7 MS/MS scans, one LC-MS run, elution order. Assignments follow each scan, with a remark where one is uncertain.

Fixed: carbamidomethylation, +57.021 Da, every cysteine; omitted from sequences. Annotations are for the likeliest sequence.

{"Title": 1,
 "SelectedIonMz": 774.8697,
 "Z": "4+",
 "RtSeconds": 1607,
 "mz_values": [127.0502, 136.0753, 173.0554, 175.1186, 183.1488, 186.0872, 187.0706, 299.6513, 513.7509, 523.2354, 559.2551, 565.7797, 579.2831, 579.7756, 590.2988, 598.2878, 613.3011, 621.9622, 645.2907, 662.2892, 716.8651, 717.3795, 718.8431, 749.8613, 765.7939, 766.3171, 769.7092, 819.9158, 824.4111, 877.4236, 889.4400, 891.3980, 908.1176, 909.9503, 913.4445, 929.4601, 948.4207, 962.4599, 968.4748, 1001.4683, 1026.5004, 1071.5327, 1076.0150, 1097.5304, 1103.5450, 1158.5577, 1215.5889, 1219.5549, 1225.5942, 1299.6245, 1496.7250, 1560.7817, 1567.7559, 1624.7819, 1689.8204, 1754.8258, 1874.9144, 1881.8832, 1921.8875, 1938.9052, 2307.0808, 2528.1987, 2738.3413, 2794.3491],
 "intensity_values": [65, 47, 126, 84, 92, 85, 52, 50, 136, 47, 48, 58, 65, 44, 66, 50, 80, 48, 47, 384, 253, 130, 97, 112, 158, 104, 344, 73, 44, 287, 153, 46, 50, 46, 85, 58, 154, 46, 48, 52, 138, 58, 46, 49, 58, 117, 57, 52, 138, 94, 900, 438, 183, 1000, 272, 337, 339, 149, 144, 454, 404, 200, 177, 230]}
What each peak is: 1624.7819 y17, 1496.7250 y15, 1938.9052 y20, 1560.7817 y17-CH4SO, 662.2892 y6, 1874.9144 y20-CH4SO, 1754.8258 b19, 877.4236 y18^2+, 1689.8204 y18-CH4SO, 2528.1987 y26, 1567.7559 y16, 2738.3413 y28, 948.4207 b10, 1881.8832 y19, 1921.8875 y20-NH3, 1026.5004 y21^2+, 173.0554 b2, 1158.5577 b12, 186.0872 QG internal, 913.4445 y28^3+, 175.1186 y1, 1071.5327 y23-CH4SO^2+, 929.4601 y9, 1103.5450 y23^2+, 1215.5889 b13, 187.0706 EG internal, 523.2354 b11^2+, 1076.0150 b23-NH3^2+, 891.3980 b9, 579.7756 b12^2+, 824.4111 y25^3+
Putative IDs:
1) GDEGPIGHQGPIGQEGAPGRP(ox)GSPGLP(ox)GM(ox)P(ox)GR, speculative
2) GDEGPIGHQGPIGQEGAP(ox)GRPGSPGLP(ox)GM(ox)P(ox)GR, speculative
Positional isomers that this scan does not fully resolve.

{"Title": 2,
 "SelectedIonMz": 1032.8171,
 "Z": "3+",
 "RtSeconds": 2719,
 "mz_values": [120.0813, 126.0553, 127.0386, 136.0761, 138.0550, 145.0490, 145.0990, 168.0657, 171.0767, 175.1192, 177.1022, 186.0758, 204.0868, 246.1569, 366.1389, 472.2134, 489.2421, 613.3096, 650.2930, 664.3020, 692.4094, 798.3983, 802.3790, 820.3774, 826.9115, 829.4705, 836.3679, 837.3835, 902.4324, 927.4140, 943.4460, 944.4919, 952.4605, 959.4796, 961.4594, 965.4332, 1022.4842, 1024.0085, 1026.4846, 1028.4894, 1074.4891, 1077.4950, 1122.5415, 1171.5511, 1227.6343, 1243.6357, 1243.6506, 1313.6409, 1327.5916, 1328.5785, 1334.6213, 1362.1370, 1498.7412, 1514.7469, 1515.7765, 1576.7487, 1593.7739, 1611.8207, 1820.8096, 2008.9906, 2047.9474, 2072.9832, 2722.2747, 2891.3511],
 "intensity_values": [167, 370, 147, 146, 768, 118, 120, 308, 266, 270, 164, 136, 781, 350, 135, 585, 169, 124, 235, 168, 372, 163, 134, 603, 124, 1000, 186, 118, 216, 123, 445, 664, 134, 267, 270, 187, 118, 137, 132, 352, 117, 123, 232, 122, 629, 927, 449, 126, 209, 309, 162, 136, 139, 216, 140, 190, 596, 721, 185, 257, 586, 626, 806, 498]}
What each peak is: 829.4705 y7, 2722.2747 y27, 944.4919 y8, 1227.6343 y11, 472.2134 b5, 692.4094 y6, 175.1192 y1, 120.0813 immonium F, 177.1022 a2, 798.3983 y15^2+, 1498.7412 y14, 826.9115 y16^2+, 1171.5511 y23^2+
Putative IDs:
1) GFP(ox)GPP(ox)GP(ox)DGLP(ox)GSM(ox)GPP(ox)GTPSVDHGFLVTR, speculative

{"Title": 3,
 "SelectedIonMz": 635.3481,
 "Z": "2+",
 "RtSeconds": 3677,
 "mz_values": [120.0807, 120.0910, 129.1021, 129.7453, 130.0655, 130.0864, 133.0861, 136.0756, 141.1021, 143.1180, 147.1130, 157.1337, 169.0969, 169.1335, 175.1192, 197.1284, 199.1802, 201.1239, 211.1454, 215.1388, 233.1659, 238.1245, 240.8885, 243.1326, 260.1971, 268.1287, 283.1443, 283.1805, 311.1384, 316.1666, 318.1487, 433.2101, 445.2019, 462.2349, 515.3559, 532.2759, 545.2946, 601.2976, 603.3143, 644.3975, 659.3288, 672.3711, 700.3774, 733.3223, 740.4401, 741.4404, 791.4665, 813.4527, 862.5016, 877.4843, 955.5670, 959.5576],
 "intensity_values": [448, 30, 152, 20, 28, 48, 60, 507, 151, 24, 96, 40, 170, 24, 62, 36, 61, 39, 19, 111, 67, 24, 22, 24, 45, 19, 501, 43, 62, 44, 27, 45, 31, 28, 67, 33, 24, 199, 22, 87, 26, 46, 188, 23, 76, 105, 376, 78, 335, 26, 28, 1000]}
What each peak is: 959.5576 y8, 136.0756 immonium Y, 283.1443 a2, 120.0807 immonium F, 791.4665 y6, 862.5016 y7, 601.2976 PAFEK(fo) internal, 169.0969 PA internal, 129.1021 y1-H2O, 141.1021 PA-CO internal, 147.1130 y1, 644.3975 y5, 515.3559 y4, 311.1384 b2, 130.0864 y1-NH3, 260.1971 y2, 433.2101 FEK(fo) internal, 316.1666 FPA internal, 532.2759 FEK(fo)V internal
Putative IDs:
1) YFPAFEK(fo)VLK, good
Mods: formylation on K7
Theoretical neutral mass: 1268.6805 Da
Share of listed intensity explained: 75%
Order not fixed by the main ion series: Y1-F2, K7-V8

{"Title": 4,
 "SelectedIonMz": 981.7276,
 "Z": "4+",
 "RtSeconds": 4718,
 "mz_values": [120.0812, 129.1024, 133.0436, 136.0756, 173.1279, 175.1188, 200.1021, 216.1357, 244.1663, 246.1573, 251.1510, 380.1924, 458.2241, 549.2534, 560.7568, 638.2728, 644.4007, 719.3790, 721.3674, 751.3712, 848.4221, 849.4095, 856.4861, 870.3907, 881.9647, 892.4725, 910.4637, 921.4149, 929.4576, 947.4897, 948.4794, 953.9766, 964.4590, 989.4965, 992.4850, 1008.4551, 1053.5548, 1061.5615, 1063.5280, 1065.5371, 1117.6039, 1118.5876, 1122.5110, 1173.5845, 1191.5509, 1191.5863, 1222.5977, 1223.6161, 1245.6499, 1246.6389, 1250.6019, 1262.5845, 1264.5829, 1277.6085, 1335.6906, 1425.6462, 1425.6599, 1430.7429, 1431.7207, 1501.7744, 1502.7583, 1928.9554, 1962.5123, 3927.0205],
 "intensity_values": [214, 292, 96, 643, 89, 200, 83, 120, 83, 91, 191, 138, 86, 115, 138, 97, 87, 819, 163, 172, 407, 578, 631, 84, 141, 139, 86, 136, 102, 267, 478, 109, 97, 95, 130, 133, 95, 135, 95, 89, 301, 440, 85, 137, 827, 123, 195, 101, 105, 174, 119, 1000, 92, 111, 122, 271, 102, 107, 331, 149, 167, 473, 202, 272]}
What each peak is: no assignments
Putative IDs: not identified

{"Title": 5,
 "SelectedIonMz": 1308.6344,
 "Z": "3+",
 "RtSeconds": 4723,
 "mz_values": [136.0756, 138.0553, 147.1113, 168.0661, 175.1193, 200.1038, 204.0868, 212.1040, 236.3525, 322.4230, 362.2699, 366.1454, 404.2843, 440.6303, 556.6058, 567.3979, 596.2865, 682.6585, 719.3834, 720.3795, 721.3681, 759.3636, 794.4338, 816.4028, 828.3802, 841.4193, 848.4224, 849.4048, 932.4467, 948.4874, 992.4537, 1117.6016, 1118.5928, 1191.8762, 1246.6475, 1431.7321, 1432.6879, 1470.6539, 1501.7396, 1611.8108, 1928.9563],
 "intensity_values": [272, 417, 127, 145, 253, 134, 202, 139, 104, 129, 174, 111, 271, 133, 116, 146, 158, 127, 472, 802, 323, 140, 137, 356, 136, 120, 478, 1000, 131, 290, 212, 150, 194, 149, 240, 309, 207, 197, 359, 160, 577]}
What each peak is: 849.4048 y7, 720.3795 y6, 1928.9563 y18, 1431.7321 y13, 948.4874 y8, 136.0756 immonium Y, 175.1193 y1, 1246.6475 y11, 992.4537 b10, 1118.5928 y10, 212.1040 PN internal, 200.1038 AQ internal
Putative IDs:
1) ALCGFTEAAAQAAYLVGVSDPNSQAGQQGLVEPTQ(deam)FAR, tentative

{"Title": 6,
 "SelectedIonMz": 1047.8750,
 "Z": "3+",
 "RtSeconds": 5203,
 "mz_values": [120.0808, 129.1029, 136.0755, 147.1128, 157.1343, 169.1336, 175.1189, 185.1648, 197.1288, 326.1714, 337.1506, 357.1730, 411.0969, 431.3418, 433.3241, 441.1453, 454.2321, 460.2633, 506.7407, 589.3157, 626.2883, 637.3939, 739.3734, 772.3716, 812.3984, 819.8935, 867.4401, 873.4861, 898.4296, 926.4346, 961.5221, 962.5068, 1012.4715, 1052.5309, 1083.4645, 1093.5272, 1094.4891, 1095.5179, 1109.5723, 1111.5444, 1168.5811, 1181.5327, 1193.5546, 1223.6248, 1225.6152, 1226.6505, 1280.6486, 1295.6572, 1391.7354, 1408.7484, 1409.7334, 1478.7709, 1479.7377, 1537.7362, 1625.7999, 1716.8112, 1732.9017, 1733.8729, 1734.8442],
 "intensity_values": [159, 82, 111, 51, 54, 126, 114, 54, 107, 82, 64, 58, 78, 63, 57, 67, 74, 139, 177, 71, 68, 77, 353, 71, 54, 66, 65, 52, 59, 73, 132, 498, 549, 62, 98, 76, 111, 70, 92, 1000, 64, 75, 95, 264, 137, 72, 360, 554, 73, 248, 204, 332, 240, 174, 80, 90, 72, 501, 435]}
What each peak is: 1111.5444 b10, 1295.6572 b12, 1012.4715 b9, 1733.8729 y14, 962.5068 y7, 1280.6486 y10, 1223.6248 y9, 1408.7484 b13, 1409.7334 y24^2+, 506.7407 b9^2+, 1537.7362 y12, 120.0808 immonium F, 460.2633 y3, 169.1336 PV-CO internal, 175.1189 y1, 136.0755 immonium Y, 197.1288 PV internal, 1109.5723 y8, 1716.8112 y14-NH3, 326.1714 PVE internal, 1093.5272 b10-H2O, 454.2321 PVEQ internal, 589.3157 y4, 867.4401 y14^2+, 357.1730 b6^2+, 812.3984 b7
Putative IDs:
1) SVHPYEVAEVIALPVEQGNFPYLQ(deam)WVR, firm
Mods: deamidation on Q24
Theoretical neutral mass: 3140.5971 Da
Share of listed intensity explained: 63%
Protein: Protein CutA (CUTA, O60888)
Location: 139-165
Taxon: Homo sapiens
Order not fixed by the main ion series: S1-H3, P4-E6, A8-E9, I11-A12, P14-V15, E16-Q17, P21-L23, W25-V26

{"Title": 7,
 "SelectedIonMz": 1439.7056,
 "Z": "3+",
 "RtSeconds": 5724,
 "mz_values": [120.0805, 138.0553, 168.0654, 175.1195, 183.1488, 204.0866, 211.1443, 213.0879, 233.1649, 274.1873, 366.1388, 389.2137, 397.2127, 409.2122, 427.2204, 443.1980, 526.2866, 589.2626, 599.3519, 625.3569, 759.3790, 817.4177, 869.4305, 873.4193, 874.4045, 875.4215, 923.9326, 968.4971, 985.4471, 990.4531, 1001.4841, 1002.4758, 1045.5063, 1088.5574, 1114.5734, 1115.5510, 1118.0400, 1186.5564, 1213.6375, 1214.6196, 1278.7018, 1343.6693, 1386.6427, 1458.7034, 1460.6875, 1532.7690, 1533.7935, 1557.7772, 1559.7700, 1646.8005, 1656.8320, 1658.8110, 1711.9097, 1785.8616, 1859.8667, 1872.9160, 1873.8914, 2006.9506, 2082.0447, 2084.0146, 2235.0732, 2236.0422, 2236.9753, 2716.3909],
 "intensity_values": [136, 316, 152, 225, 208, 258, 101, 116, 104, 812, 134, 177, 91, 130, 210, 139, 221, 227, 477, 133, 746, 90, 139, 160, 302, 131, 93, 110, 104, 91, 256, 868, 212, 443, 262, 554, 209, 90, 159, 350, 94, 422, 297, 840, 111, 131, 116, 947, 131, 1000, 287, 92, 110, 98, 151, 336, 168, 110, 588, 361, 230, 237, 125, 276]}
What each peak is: 1646.8005 b14, 1557.7772 y13, 1002.4758 y8, 1458.7034 y12, 274.1873 y2, 759.3790 y6, 1115.5510 y9, 599.3519 y5, 1088.5574 b9, 1343.6693 y11, 1214.6196 y10, 1872.9160 y16, 874.4045 y7, 1656.8320 y14, 2235.0732 b19, 589.2626 PDFTQ internal, 175.1195 y1, 526.2866 PISEV internal, 1045.5063 b18-NH3^2+, 427.2204 PISE internal, 1118.0400 b19^2+, 183.1488 PI-CO internal, 389.2137 y3, 1859.8667 b32^2+, 120.0805 immonium F, 625.3569 PISEVV internal, 1532.7690 b13, 213.0879 PD internal, 233.1649 a2, 985.4471 y8-NH3, 211.1443 PI internal, 1785.8616 y15
Putative IDs:
1) FLGPEIFFHPEFANPDFTQPISEVVDEVIQN(deam)CPIDVR, good
2) FLGPEIFFHPEFANPDFTQPISEVVDEVIQ(deam)NCPIDVR, speculative
Positional isomers that this scan does not fully resolve.
Mods: deamidation on N31
Theoretical neutral mass: 4316.0776 Da
Share of listed intensity explained: 67%
Protein: Actin-related protein 3 (ACTR3, P61158)
Location: 276-312
Taxon: Homo sapiens
Order not fixed by the main ion series: F1-H9, P10-A13, P15-Q19, P20-I21, P33-I34

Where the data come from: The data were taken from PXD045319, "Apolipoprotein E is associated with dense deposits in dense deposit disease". The sample comes from Homo sapiens. The study compares the glomerular proteome of two forms of C3 glomerulopathy, dense deposit disease and C3 glomerulonephritis, to explain why deposits appear dense only in dense deposit disease. Glomeruli were laser-microdissected from kidney biopsies of patient cases and controls and analysed by label-free LC-MS/MS. Sample conditions: material: laser-microdissected glomeruli (FFPE kidney biopsy). Protein digestion was performed with trypsin.